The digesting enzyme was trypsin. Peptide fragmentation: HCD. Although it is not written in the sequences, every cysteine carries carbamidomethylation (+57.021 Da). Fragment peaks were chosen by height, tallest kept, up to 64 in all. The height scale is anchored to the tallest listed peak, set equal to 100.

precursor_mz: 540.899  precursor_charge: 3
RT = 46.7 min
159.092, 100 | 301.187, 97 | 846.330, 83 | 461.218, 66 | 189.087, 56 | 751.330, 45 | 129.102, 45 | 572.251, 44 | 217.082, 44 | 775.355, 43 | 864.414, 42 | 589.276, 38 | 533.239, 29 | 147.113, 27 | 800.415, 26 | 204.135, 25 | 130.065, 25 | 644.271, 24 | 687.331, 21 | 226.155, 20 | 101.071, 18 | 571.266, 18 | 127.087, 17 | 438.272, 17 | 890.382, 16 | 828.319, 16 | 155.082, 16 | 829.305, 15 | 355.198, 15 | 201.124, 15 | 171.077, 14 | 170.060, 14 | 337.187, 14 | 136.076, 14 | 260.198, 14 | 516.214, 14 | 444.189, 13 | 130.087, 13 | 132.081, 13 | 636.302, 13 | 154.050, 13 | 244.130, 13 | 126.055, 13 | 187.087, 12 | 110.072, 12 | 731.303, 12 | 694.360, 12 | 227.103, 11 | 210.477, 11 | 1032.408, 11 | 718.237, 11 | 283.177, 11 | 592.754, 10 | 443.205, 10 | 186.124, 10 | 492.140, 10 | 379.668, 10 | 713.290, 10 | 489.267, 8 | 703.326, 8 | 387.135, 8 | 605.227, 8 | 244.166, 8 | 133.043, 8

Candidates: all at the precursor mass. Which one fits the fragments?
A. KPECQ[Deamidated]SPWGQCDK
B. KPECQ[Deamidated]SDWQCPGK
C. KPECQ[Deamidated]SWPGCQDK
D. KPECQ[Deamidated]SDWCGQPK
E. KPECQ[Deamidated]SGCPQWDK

KPECQ[Deamidated]SDWQCPGK, candidate B. Looking at matched b and y ions, we get 6 for A, 13 for B, 6 for C, 11 for D and 6 for E.

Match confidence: 0.99
Fragment assignments: 147.113 -> y1+ | 204.135 -> y2+ | 301.187 -> y3+ | 461.218 -> y4+ | 589.276 -> y5+ | 775.355 -> y6+ | 890.382 -> y7+ | 226.155 -> b2+ | 355.198 -> b3+ | 644.271 -> b5+ | 731.303 -> b6+ | 846.330 -> b7+ | 1032.408 -> b8+ | 129.102 -> y1-H2O+ | 130.087 -> y1-NH3+ | 186.124 -> y2-H2O+ | 283.177 -> y3-H2O+ | 443.205 -> y4-H2O+ | 444.189 -> y4-NH3+ | 572.251 -> y5-NH3+ | 379.668 -> y6-NH3++ | 337.187 -> b3-H2O+ | 713.290 -> b6-H2O+ | 828.319 -> b7-H2O+ | 829.305 -> b7-NH3+ | 127.087 -> int. PG-CO | 155.082 -> int. PG | 189.087 -> int. Q[Deamidated]S-CO | 217.082 -> int. Q[Deamidated]S | 227.103 -> int. PE | 387.135 -> int. PEC | 492.140 -> int. CQ[Deamidated]SD | 718.237 -> int. PECQ[Deamidated]SD | 101.071 -> imm(Q) | 133.043 -> imm(C(cam)) | 159.092 -> imm(W)